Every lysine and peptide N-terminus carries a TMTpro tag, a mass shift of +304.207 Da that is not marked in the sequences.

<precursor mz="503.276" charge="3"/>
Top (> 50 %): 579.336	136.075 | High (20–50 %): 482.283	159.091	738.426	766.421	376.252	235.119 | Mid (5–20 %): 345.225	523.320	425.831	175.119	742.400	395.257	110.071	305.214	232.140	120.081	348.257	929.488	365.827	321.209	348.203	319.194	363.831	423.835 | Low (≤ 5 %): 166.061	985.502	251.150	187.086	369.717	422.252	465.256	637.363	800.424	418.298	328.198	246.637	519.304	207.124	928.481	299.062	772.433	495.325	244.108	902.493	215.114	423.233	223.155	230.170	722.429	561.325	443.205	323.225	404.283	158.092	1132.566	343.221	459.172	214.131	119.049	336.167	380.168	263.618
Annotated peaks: 175.119 is y1; 232.140 is y2; 345.225 is y3; 482.283 is y4; 579.336 is y5; 742.400 is y6; 928.481 is y7; 985.502 is y8; 1132.566 is y9; 376.252 is b1; 523.320 is b2; 766.421 is b4; 929.488 is b5; 158.092 is y1-NH3; 214.131 is y2-H2O; 215.114 is y2-NH3; 328.198 is y3-NH3; 465.256 is y4-NH3; 348.257 is a1; 495.325 is a2; 738.426 is a4; 207.124 is internal-PH-CO; 223.155 is internal-HL-CO; 235.119 is internal-PH; 244.108 is internal-GW; 251.150 is internal-HL; 348.203 is internal-PHL; 110.071 is imm. H; 120.081 is imm. F; 136.075 is imm. Y; 159.091 is imm. W; 305.214 is tag ion
Proposed sequence: AFGWYPHLGR - 0.99
Explained intensity: 80% | Bonds covered: 9 of 9 | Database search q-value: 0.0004 | Organism: Mus musculus | Residues whose order the peaks leave open: none

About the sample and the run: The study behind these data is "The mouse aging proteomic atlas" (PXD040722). Sample from Mus musculus. Sample conditions: strain: C57BL/6J; genotype: wild type; mixed in run: ages 6, 15, 24 and 30 months. The digest was prepared with trypsin. Measurements were performed with Orbitrap Fusion Lumos as the instrument.